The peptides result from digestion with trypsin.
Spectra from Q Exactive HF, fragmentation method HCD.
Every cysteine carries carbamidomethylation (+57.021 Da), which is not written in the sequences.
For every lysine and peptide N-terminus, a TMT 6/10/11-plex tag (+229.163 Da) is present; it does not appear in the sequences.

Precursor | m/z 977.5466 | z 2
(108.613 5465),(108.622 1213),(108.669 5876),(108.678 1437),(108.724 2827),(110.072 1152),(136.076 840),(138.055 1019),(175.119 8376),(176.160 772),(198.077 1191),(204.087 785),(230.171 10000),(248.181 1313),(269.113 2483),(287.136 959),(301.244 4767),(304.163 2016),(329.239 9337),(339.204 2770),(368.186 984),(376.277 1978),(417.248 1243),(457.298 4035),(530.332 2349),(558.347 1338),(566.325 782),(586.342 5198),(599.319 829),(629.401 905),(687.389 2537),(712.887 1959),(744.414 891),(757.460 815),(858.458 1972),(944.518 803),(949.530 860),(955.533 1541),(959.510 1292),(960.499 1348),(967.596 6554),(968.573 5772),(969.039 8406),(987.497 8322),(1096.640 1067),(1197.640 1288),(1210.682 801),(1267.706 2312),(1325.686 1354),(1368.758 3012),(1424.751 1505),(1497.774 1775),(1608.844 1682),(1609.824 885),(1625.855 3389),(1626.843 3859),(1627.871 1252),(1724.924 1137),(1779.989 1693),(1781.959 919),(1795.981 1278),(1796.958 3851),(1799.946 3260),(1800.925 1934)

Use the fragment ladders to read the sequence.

The neutral mass calculated from the precursor m/z 977.5466 and charge 2+ is 1953.079 Da.

The y series is read from the C-terminus and starts from water plus a proton (19.018):
y1 175.119: +156.101 = R
y2 304.163: +129.044 = E
y3 417.248: +113.085 = L/I
y4 530.332: +113.084 = L/I
y5 629.401: +99.069 = V
y6 757.460: +128.059 = Q
y8 967.596: +210.136 = a gap, perhaps L/I + P
y9 1096.640: +129.044 = E
y10 1210.682: +114.042 = N
y11 1267.706: +57.024 = G
y12 1368.758: +101.052 = T
y14 1625.855: +257.097 = a gap, perhaps A + W, or C(+57.02) + P, or E + Q
From the last y ion up to MH+: 328.23 = V with the terminal +229.16

Beginning at a proton (1.007), read the b ions from the N-terminus:
b1 329.239: +328.232 = V with the terminal +229.16
b2 457.298: +128.059 = Q
b3 586.342: +129.044 = E
b4 687.389: +101.047 = T
b5 744.414: +57.025 = G
b6 858.458: +114.044 = N
b7 987.497: +129.039 = E
b9 1197.640: +210.143 = a gap, perhaps L/I + P
b10 1325.686: +128.046 = Q
b11 1424.751: +99.065 = V

The steps fix VQETGNE[210.143 Da]QVLLER, where a mass stands for residues that they leave open. I and L are not distinguished.

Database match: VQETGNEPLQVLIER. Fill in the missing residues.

PL weighs 210.137, for the gap of 210.143.
Whole peptide: calculated 1953.073 Da, measured 1953.079.

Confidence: 99%
Fragment assignments:
y1+ +R 175.12
y2+ +E 304.16
y3+ +I 417.25
y4+ +L 530.33
y5+ +V 629.40
y6+ +Q 757.46
y8+ +PL 967.60
y9+ +E 1096.64
y10+ +N 1210.68
y11+ +G 1267.71
y12+ +T 1368.76
y14+ +QE 1625.86
b1+ +V 329.24
b2+ +Q 457.30
b3+ +E 586.34
b4+ +T 687.39
b5+ +G 744.41
b6+ +N 858.46
b7+ +E 987.50
b9+ +PL 1197.64
b10+ +Q 1325.69
b11+ +V 1424.75
b14+ +LIE 1779.99
y2-NH3+ 287.14
y14-NH3+ 1608.84
a1+ 301.24
a3+ 558.35
a7+ 959.51
precursor-NH3++ 969.04
internal PLQ 339.20
cleaved tag 230.17